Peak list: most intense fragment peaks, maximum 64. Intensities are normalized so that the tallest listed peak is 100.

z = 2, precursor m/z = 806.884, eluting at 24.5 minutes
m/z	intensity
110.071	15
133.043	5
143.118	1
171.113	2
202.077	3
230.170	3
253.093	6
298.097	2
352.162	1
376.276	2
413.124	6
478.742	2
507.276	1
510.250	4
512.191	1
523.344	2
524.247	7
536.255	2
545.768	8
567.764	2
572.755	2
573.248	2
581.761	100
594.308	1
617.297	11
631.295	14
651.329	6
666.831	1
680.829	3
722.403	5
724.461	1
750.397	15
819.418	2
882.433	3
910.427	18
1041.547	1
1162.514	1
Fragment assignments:
110.071 → immonium H
133.043 → immonium C(cam)
143.118 → VA-28 internal
171.113 → VA internal
230.170 → intact tag
253.093 → HD internal
298.097 → C(cam)H internal
352.162 → HDV internal
413.124 → C(cam)HD internal
507.276 → b(2)
512.191 → VC(cam)HD internal
524.247 → b(7)^2+
572.755 → b(8)-18^2+
573.248 → b(8)-17^2+
581.761 → b(8)^2+
594.308 → b(3)
631.295 → b(9)^2+
651.329 → b(4)
680.829 → b(10)^2+
722.403 → a(5)
750.397 → b(5)
882.433 → a(6)
910.427 → b(6)
1162.514 → b(8)
Potential peptides: {"(tmt)-YNSGVC(cam)HDVVAY": "high"}
Mods: a TMT 6/10/11-plex tag on the N-terminus and carbamidomethylation on C6
Chemical formula: C68[13C]4H106N17[15N]O22S
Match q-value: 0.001
Stretches of unproven order: Y1-N2, A11-Y12

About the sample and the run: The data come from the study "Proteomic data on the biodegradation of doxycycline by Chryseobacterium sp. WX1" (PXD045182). The sample was taken from Chryseobacterium sp. P567. Conditions of this sample: strain: WX1; material: cells; time: 24 h; medium: doxycycline degradation medium. Cleaved with trypsin. Recorded with HCD fragmentation (instrument: Orbitrap Exploris 480).